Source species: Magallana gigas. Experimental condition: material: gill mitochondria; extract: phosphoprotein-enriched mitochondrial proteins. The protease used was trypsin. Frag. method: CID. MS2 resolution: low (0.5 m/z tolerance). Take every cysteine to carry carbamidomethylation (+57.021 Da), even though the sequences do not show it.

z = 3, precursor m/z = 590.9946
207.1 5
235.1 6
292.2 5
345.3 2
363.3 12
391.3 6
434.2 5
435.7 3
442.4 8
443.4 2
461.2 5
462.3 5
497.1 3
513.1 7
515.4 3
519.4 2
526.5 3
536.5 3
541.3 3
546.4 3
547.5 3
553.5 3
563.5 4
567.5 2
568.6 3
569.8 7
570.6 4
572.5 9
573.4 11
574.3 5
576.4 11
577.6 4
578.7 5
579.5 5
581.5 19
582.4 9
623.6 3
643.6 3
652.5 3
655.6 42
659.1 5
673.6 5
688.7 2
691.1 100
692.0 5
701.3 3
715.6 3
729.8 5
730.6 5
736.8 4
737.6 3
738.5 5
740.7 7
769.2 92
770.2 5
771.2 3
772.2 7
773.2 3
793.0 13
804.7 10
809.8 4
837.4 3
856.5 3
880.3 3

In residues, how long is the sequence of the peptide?
Number of residues: 17.

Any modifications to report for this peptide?
Yes; oxidation on M7.

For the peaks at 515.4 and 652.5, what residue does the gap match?
Peak-to-peak difference 137.1; matches histidine (H), residue mass 137.1.

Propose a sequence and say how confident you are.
{"YAGVAGM(+15.99)INILHGLGLR": "99%"}

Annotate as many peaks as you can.
y13++ at 691.1; y15++ at 769.2; y12++ at 655.6; a4 at 363.3; y16++ at 804.7; b2 at 235.1; b4 at 391.3; a2 at 207.1; b5 at 462.3; b3 at 292.2; y6 at 652.5; y5 at 515.4; y3 at 345.3; b6 at 519.4